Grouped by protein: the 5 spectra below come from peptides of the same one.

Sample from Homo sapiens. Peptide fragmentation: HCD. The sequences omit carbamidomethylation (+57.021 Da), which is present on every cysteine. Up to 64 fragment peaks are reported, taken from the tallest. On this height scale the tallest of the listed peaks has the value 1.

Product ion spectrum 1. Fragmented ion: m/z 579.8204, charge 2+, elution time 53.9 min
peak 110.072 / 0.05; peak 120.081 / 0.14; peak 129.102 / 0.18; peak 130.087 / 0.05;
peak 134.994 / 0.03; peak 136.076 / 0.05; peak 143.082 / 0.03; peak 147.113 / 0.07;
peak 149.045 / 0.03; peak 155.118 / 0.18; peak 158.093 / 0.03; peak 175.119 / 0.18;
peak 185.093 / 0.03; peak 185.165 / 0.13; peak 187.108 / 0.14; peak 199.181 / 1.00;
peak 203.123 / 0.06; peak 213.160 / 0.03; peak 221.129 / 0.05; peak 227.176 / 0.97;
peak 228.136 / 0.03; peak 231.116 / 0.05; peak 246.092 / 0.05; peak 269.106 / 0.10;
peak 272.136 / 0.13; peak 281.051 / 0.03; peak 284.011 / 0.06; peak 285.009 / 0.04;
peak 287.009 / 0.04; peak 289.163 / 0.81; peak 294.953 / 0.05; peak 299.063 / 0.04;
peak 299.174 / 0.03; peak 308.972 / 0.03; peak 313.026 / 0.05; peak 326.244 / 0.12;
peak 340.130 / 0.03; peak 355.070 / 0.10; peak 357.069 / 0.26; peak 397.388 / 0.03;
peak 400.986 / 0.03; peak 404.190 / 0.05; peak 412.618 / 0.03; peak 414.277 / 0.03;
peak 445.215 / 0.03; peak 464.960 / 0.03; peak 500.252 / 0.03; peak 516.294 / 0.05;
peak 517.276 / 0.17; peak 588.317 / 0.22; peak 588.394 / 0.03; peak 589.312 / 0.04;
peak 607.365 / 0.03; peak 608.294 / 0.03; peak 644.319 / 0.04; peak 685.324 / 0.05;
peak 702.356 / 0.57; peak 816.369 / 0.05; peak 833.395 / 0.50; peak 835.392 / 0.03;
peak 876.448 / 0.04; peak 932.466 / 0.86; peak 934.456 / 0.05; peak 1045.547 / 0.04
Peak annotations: 175.119 y1+, 289.163 y2+, 404.190 y3+, 517.276 y4+, 588.317 y5+, 702.356 y6+, 833.395 y7+, 932.466 y8+, 1045.547 y9+, 227.176 b2+, 326.244 b3+, 158.093 y1-NH3+, 272.136 y2-NH3+, 500.252 y4-NH3+, 685.324 y6-NH3+, 816.369 y7-NH3+, 199.181 a2+, 185.165 int(LV-CO), 203.123 int(VM-CO), 213.160 int(LV), 231.116 int(VM), 246.092 int(MN), 299.174 int(NAL)
Peptide candidates: {"ILVMNALDNR": 0.99}

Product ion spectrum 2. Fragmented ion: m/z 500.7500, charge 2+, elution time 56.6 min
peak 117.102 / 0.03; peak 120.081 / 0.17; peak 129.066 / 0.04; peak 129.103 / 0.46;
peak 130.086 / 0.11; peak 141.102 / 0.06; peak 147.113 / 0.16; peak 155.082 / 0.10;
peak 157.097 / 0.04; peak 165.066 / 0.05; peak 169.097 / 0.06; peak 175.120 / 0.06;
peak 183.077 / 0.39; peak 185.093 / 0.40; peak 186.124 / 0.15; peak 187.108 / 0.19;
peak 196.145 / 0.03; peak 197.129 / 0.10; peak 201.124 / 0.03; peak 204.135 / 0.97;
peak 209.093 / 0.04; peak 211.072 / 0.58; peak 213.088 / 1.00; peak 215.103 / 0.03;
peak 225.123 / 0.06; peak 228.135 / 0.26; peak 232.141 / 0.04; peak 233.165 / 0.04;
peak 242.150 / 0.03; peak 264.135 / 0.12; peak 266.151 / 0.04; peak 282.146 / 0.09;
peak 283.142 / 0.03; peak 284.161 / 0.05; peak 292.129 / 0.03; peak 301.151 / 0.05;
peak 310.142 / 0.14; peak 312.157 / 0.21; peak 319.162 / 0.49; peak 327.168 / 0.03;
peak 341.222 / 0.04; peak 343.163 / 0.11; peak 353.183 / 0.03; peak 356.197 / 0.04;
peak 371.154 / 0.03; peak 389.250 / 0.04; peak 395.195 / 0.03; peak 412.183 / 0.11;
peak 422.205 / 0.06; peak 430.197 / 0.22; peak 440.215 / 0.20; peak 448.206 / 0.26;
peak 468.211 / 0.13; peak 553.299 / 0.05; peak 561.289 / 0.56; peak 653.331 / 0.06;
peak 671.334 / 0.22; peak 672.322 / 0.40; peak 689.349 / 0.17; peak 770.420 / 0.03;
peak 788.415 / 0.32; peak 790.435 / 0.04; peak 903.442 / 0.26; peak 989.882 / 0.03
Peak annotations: 147.113 y1+, 204.135 y2+, 319.162 y3+, 448.206 y4+, 561.289 y5+, 689.349 y6+, 788.415 y7+, 903.442 y8+, 213.088 b2+, 312.157 b3+, 440.215 b4+, 553.299 b5+, 129.103 y1-H2O+, 130.086 y1-NH3+, 186.124 y2-H2O+, 187.108 y2-NH3+, 301.151 y3-H2O+, 430.197 y4-H2O+, 671.334 y6-H2O+, 672.322 y6-NH3+, 422.205 b4-H2O+, 185.093 a2+, 284.161 a3+, 215.103 int(DV), 228.135 int(VQ), 242.150 int(QI), 341.222 int(VQI), 343.163 int(DVQ)
Peptide candidates: {"PDVQIEDGK": 0.99}

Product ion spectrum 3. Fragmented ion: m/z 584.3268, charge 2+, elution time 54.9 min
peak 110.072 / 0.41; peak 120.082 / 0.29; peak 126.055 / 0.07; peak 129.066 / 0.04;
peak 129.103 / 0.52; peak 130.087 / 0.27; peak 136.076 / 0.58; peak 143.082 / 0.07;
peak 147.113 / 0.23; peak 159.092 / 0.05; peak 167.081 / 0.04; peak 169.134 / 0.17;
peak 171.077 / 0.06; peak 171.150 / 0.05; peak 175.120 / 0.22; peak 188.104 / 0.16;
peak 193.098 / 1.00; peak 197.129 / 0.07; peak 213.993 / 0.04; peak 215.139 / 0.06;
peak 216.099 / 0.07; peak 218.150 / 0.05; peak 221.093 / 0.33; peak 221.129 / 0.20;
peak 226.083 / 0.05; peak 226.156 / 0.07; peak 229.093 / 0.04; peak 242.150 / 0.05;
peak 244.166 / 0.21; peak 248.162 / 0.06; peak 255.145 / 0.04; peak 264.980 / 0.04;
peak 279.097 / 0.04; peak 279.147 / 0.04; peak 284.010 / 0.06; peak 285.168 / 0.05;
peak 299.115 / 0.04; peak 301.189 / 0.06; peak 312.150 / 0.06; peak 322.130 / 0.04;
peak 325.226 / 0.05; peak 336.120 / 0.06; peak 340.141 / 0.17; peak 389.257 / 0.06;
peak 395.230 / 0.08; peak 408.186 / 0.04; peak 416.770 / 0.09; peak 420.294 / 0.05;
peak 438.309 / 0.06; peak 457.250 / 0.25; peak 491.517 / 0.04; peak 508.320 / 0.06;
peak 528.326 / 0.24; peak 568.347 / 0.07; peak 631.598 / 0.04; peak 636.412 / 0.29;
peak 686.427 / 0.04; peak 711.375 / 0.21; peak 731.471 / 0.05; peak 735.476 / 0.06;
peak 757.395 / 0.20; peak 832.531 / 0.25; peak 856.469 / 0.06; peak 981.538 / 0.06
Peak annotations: 147.113 y1+, 248.162 y2+, 395.230 y3+, 508.320 y4+, 636.412 y5+, 735.476 y6+, 832.531 y7+, 416.770 y7++, 221.093 b2+, 336.120 b3+, 129.103 y1-H2O+, 130.087 y1-NH3+, 193.098 a2+, 169.134 int(PV-CO), 197.129 int(PV), 279.097 int(YD), 325.226 int(PVK), 389.257 int(KLF), 438.309 int(PVKL), 686.427 int(PVKLFT), 120.082 F immonium, 136.076 Y immonium
Peptide candidates: {"GYDPVKLFTK": 0.99}

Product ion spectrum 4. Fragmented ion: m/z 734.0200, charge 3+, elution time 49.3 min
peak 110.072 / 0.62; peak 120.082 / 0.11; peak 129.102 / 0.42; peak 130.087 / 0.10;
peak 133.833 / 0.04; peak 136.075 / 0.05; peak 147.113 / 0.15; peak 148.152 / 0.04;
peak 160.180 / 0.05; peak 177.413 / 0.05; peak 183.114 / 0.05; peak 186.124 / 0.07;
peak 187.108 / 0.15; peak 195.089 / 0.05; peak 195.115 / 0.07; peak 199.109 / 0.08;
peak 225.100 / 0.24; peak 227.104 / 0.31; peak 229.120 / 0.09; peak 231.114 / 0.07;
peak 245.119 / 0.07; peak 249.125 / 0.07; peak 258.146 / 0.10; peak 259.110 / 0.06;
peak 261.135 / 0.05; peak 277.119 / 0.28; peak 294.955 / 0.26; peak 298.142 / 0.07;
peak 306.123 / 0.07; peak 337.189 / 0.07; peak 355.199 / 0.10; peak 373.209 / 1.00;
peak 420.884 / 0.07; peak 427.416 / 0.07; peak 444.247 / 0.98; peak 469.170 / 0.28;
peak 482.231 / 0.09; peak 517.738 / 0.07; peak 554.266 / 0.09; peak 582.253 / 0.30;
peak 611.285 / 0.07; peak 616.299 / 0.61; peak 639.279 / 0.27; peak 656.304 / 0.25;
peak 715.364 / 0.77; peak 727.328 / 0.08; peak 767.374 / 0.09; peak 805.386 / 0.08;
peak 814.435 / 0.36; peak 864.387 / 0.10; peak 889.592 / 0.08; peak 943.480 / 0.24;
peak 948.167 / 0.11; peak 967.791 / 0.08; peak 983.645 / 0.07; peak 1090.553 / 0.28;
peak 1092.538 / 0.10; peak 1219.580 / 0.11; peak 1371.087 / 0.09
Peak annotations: 147.113 y1+, 373.209 y3+, 187.108 y3++, 444.247 y4+, 616.299 y6+, 715.364 y7+, 814.435 y8+, 943.480 y9+, 1090.553 y10+, 1219.580 y11+, 225.100 b2+, 469.170 b4+, 582.253 b5+, 639.279 b6+, 767.374 b7+, 129.102 y1-H2O+, 130.087 y1-NH3+, 258.146 y2-H2O+, 355.199 y3-H2O+, 864.387 b8-H2O+, 482.231 b9-H2O++, 611.285 a6+, 186.124 int(GK), 199.109 int(PE-CO), 227.104 int(PE), 229.120 int(DL), 249.125 int(EF-CO), 259.110 int(EF-H2O), 277.119 int(EF), 298.142 int(APE), 110.072 H immonium, 120.082 F immonium
Peptide candidates: {"HSEDLGKDVEFEVVGDAPEK": 0.99}

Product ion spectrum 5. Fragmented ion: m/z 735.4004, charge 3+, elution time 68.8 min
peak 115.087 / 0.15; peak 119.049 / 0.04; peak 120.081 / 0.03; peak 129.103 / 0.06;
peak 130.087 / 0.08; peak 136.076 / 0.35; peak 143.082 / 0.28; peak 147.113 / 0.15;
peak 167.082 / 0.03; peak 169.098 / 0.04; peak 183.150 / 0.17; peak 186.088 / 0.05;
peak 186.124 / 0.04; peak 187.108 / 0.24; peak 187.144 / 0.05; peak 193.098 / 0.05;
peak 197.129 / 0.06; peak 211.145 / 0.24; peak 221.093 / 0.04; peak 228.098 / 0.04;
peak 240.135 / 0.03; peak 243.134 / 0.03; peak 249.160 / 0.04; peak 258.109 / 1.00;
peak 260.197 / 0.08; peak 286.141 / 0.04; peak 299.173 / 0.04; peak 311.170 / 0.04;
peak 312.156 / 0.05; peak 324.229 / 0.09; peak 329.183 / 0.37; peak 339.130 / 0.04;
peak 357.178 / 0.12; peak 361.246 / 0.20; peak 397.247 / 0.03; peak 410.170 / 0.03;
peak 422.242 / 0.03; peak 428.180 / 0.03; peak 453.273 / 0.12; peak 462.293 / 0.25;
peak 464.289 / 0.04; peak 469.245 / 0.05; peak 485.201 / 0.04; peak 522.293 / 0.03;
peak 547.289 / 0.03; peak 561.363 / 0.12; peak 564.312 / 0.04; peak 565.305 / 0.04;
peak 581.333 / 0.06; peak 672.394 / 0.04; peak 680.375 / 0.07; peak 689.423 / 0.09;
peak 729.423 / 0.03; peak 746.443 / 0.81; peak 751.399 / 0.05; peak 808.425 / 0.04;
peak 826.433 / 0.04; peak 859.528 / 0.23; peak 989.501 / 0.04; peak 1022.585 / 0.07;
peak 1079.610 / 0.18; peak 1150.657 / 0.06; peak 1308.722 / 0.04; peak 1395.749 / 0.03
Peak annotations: 147.113 y1+, 260.197 y2+, 361.246 y3+, 462.293 y4+, 561.363 y5+, 689.423 y6+, 746.443 y7+, 859.528 y8+, 1022.585 y9+, 1079.610 y10+, 1150.657 y11+, 1308.722 y13+, 1395.749 y14+, 143.082 b2+, 258.109 b3+, 357.178 b4+, 129.103 y1-H2O+, 130.087 y1-NH3+, 672.394 y6-NH3+, 729.423 y7-NH3+, 115.087 a2+, 329.183 a4+, 183.150 int(PL-CO), 186.088 int(GQ), 193.098 int(GY-CO), 197.129 int(VP), 211.145 int(PL), 221.093 int(GY), 243.134 int(IE), 286.141 int(ADV), 299.173 int(LGQ), 312.156 int(DVP), 324.229 int(PLI), 453.273 int(PLIE), 136.076 Y immonium
Peptide candidates: {"AADVPLIESGTAGYLGQVTTIK": 0.99}

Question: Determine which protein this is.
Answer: SUMO-activating enzyme subunit 2 (UBA2, Q9UBT2).

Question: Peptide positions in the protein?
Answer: ILVMNALDNR (110-119), AADVPLIESGTAGYLGQVTTIK (131-152), GYDPVKLFTK (248-257), PDVQIEDGK (478-486), HSEDLGKDVEFEVVGDAPEK (534-553).

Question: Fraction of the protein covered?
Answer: 11%, that is 71 of 640 residues.